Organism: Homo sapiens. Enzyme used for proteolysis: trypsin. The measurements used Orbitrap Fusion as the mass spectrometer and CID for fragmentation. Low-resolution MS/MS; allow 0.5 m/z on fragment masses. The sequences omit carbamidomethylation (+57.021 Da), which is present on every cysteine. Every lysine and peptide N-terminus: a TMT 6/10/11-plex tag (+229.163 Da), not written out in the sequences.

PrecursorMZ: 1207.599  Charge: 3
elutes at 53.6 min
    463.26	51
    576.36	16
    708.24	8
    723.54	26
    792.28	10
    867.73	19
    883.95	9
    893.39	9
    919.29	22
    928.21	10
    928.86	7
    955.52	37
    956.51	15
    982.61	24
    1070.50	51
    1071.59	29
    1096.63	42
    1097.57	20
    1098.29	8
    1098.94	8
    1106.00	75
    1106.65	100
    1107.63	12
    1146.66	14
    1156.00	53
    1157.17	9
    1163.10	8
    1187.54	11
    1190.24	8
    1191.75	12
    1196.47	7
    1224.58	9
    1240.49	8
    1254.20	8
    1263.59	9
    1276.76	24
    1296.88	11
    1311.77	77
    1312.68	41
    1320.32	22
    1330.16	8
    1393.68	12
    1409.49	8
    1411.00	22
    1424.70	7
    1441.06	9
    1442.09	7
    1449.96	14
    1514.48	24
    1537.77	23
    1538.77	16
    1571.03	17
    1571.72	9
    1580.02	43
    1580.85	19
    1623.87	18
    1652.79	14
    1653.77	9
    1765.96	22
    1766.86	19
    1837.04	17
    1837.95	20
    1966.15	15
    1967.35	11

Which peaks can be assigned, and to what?
463.26 is y2 +SK, 576.36 is y3 +I, 723.54 is y4 +F, 867.73 is y6 +GS, 982.61 is y7 +D, 1096.63 is y8 +N, 1224.58 is y9 +Q, 1311.77 is y10 +S, 1411.00 is y11 +V, 893.39 is y14^2 +ENM, 928.86 is y15^2 +A, 1098.94 is y18^2 +LDL, 1163.10 is y19^2 +Q, 955.52 is b6, 1070.50 is b7 +D, 1296.88 is b9 +PE, 1424.70 is b10 +Q, 1537.77 is b11 +L, 1652.79 is b12 +D, 1765.96 is b13 +L, 1837.04 is b14 +A, 919.29 is b14^2, 1966.15 is b15 +E, 1106.00 is b17^2 +NM, 1156.00 is b18^2 +V, 1263.59 is b20^2 +SQ, 1320.32 is b21^2 +N, 1449.96 is b24^2 +DGS, 1580.02 is b26^2 +FI, 1146.66 is b18-18^2, 1190.24 is b19-18^2, 1254.20 is b20-18^2, 1514.48 is b25-18^2, 1571.03 is b26-18^2, 956.51 is b6 iso1, 1071.59 is b7 iso1, 1097.57 is y8 iso1, 1312.68 is y10 iso1, 1538.77 is b11 iso1, 1653.77 is b12 iso1, 1766.86 is b13 iso1, 1837.95 is b14 iso1, 1967.35 is b15 iso1

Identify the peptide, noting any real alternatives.
TLGYQYDPEQLDLAENMVSQNDGSFISK
Confidence: 99%

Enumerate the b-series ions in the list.
b6, b7, b9, b10, b11, b12, b13, b14, b15, b17, b18, b20, b21, b24 and b26.

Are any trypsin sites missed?
No.